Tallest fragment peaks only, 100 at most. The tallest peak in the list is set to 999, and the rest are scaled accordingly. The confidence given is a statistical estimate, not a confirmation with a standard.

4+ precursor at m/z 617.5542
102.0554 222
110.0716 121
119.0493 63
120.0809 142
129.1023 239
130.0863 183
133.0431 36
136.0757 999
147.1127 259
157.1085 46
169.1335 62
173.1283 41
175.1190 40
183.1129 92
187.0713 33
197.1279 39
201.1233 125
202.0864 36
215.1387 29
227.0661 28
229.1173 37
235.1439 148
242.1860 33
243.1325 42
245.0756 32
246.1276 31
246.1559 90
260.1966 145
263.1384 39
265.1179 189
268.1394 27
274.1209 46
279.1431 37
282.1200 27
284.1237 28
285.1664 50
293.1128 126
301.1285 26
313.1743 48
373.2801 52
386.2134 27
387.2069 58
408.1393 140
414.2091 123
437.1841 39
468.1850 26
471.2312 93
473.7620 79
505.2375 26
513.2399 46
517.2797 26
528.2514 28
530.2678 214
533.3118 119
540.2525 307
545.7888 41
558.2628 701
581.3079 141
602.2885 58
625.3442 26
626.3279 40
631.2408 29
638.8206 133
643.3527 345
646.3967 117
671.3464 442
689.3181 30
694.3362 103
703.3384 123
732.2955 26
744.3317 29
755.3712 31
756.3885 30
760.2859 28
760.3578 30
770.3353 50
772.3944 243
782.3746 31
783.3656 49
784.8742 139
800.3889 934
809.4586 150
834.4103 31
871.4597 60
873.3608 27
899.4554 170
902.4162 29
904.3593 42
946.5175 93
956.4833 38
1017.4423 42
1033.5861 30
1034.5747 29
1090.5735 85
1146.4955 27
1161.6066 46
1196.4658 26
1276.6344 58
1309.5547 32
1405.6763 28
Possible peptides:
1. RQEGSIEVYEDAGSHYLC[+57.0215]LLK [near certain]
Modified residues: carbamidomethylation on C18 | Molecular formula: C107H167N29O36S | Error: +1.1 ppm | Explained intensity: 86% | Backbone bonds with an ion: 19 of 20 | Source protein: Myosin light chain kinase, smooth muscle (MYLK, Q15746) | Organism: Homo sapiens | Precursor neutral mass: 2466.188 Da | Order not shown by the fragments: R1-Q2
Explained peaks: immonium Y 136.0757 | b7 800.3889 | b5 558.2628 | b6 671.3464 | a6 643.3527 | b5-H2O 540.2525 | y1 147.1127 | a7 772.3944 | y1-H2O 129.1023 | immonium E 102.0554 | a5 530.2678 | internal YE-CO 265.1179 | y1-NH3 130.0863 | b8 899.4554 | y6 809.4586 | internal VY-CO 235.1439 | y2 260.1966 | y10++ 581.3079 | internal YED 408.1393 | y13++ 784.8742 | y11++ 638.8206 | internal YE 293.1128 | internal SI 201.1233 | y12++ 703.3384 | b3 414.2091 | immonium H 110.0716 | y4 533.3118 | y5 646.3967 | y12-H2O++ 694.3362 | y7 946.5175 | b4 471.2312 | internal SI-H2O 183.1129 | y9 1090.5735 | y7++ 473.7620 | a8 871.4597 | y11 1276.6344 | internal LC[+57.0215]L 387.2069 | y3 373.2801 | b2 285.1664 | b7-NH3 783.3656 | y10 1161.6066 | internal LC[+57.0215] 274.1209 | internal IE 243.1325 | y9++ 545.7888 | internal SI-CO 173.1283 | internal YLC[+57.0215] 437.1841 | internal VY 263.1384 | internal EV 229.1173 | immonium C(cam) 133.0431 | y2-H2O 242.1860 | internal EG 187.0713 | internal ED 245.0756 | internal LC[+57.0215]-CO 246.1276 | b7-H2O 782.3746 | y14++ 834.4103 | b12++ 689.3181 | internal IE-CO 215.1387 | internal ED-H2O 227.0661 | y12 1405.6763 | b2-NH3 268.1394 | a3 386.2134 | internal GSH 282.1200 | internal HY 301.1285 | y8++ 517.2797

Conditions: The sample was sourced from Homo sapiens. Experimental condition: material: primary fibroblasts; treatment: untreated control; extract: nuclear protein fraction; method: LC-MS/MS Q Exactive, data-dependent, label-free. Protease: trypsin. Acquired with HCD fragmentation.